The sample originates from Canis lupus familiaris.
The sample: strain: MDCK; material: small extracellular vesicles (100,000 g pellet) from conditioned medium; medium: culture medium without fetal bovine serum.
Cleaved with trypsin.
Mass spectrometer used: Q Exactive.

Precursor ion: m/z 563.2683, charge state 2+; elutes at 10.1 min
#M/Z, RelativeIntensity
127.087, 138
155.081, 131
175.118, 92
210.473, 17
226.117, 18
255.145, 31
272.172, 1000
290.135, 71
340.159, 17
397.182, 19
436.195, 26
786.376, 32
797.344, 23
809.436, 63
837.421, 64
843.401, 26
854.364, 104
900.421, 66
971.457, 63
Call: GPAGGGGPTSDPR
ID confidence: 99%
Other candidates: n/a
Modifications: none
Calculated mass: 1124.5210 Da
Mass error: +0.9 ppm
Explained intensity: 88%
Bonds covered: 7 of 12
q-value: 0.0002
Protein match: Inverted formin 2 (A0A8C0MC85)
Position in protein: 1066-1078
Observed mass: 1124.522 Da
Residues the ladder does not order: G1-P2, G7-D11
Fragment assignments:
a2: 127.087
b2: 155.081
y1: 175.118
b3: 226.117
y2-NH3: 255.145
y2: 272.172
b5: 340.159
b6: 397.182
b7-H2O: 436.195
y8: 786.376
y9: 843.401
b11: 854.364
y10: 900.421
y11: 971.457